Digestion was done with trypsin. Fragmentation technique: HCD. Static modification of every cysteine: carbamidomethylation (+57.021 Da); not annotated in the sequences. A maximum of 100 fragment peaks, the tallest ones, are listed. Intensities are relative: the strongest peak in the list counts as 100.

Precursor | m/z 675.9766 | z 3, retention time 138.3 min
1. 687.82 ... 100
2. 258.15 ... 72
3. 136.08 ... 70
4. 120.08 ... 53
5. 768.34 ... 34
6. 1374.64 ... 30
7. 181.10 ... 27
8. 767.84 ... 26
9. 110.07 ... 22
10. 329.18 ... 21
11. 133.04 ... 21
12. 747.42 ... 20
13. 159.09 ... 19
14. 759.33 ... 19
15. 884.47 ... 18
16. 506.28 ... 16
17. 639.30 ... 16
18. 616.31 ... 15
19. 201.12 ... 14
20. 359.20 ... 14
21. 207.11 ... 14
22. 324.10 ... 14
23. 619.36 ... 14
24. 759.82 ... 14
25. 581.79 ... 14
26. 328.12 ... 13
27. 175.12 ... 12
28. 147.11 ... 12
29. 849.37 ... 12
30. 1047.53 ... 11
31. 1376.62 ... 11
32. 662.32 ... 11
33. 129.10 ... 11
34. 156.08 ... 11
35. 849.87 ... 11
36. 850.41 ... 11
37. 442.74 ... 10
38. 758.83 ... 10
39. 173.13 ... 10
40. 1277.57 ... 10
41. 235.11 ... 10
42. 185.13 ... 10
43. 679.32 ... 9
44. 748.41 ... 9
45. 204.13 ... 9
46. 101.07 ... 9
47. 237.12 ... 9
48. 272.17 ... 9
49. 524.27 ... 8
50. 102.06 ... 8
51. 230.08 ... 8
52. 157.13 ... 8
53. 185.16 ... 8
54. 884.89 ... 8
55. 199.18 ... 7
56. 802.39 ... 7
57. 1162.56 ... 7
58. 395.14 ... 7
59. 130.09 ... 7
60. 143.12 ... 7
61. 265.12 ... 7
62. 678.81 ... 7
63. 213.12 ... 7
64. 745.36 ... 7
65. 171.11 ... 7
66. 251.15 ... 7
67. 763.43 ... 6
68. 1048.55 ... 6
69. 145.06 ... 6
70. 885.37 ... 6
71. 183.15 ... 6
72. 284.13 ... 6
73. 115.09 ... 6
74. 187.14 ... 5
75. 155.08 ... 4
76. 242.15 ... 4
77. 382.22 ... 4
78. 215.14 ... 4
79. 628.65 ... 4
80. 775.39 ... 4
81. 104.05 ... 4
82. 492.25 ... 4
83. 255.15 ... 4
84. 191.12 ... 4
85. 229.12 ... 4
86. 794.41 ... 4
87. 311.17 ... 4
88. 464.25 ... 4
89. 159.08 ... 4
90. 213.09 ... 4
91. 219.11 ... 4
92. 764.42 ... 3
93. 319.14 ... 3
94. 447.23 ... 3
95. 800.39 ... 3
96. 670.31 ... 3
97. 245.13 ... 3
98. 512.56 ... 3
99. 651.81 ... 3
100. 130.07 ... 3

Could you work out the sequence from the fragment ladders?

Neutral mass 2024.908 Da (precursor m/z 675.9766, 3+).

y series from the C-terminal end, starting value H2O + H+ (19.018):
y1 175.12: +156.10 = R
y2 272.17: +97.05 = P
y3 359.20: +87.03 = S
y4 506.28: +147.08 = F
y5 619.36: +113.08 = L/I
y6 747.42: +128.06 = Q
y7 884.47: +137.05 = H
y8 1047.53: +163.06 = Y
y9 1162.56: +115.03 = D
y10 1277.57: +115.01 = a gap consistent with D
y11 1374.64: +97.07 = P
Spacing between the final y ion and MH+: 651.28 = unidentified residues

b series read N-terminus first; origin at a proton (1.007):
b2 145.06: +144.05 = a gap that fits G + S (order open)
b3 258.15: +113.09 = L/I
b4 329.18: +71.03 = A
b5 492.25: +163.07 = Y

Between the cleavages of b 492.25 and y 1374.64, by the precursor mass: 160.03 = C(+57.02)

These singly charged ions give only part of the sequence: [144.05]LAYCP[115.01]DYHQLFSPR. L = Leu or Ile.

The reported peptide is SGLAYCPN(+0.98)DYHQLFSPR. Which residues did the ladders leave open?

144.05: SG, 144.053 by calculation
115.01: N(+0.98), 115.027 by calculation
Peptide mass: 2024.905 Da (calculated).

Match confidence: 99%
Labelled peaks: imm(Q) = 101.07; imm(H) = 110.07; imm(F) = 120.08; imm(C(cam)) = 133.04; imm(Y) = 136.08; int. GL-28 = 143.12; b2 = 145.06; int. LA-28 = 157.13; int. GL = 171.11; y1 = 175.12; int. LA = 185.13; int. AY-28 = 207.11; int. PN(+0.98) = 213.09; int. AY = 235.11; int. QL = 242.15; y4-17(2+) = 245.13; y2-17 = 255.15; b3 = 258.15; y2 = 272.17; b4-18 = 311.17; int. YC = 324.10; int. PN(+0.98)D = 328.12; b4 = 329.18; y3 = 359.20; int. AYC = 395.14; y7(2+) = 442.74; a5 = 464.25; b5 = 492.25; y4 = 506.28; y8(2+) = 524.27; y9(2+) = 581.79; y5 = 619.36; y10(2+) = 639.30; parent-17(3+) = 670.31; y11-18(2+) = 678.81; y11-17(2+) = 679.32; y11(2+) = 687.82; y6 = 747.42; y12-18(2+) = 758.83; y12-17(2+) = 759.33; y12(2+) = 767.84; y12(2+) M+1 = 768.34; y13(2+) = 849.37; y7 = 884.47; y14(2+) = 884.89; y8 = 1047.53; y9 = 1162.56; y10 = 1277.57; y11 = 1374.64